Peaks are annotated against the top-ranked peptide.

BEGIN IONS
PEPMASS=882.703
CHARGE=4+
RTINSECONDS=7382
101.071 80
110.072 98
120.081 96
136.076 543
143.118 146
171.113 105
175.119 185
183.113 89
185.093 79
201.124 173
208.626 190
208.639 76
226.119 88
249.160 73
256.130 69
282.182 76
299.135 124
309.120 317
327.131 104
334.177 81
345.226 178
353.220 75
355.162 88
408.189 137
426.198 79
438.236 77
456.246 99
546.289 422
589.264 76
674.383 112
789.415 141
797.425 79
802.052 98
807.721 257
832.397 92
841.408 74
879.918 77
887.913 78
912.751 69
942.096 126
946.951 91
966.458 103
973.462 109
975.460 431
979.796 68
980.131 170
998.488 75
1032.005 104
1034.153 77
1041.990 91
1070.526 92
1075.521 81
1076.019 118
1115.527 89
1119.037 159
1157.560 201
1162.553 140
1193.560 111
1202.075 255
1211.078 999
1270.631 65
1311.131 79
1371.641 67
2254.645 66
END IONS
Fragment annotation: 546.289 y5, 674.383 y6 +K, 171.113 b2 +GL, 334.177 b3 +Y, 789.415 b8-H2O, 143.118 a2, 299.135 int. PSN, 110.072 imm. H, 136.076 imm. Y
Top hit: GLYSLSSVVTVPSSSLGTKTYTC[+57.0215]NVDHKPSNTK
Match confidence: 0.60
Neutral mass: 3526.783 Da

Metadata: Biological source: Homo sapiens. Conditions of this sample: material: stimulated saliva; extract: LysC and trypsin digest; method: nano-LC C18 reversed phase, Q Exactive HF, top12 DDA HCD. The method of fragmentation was HCD.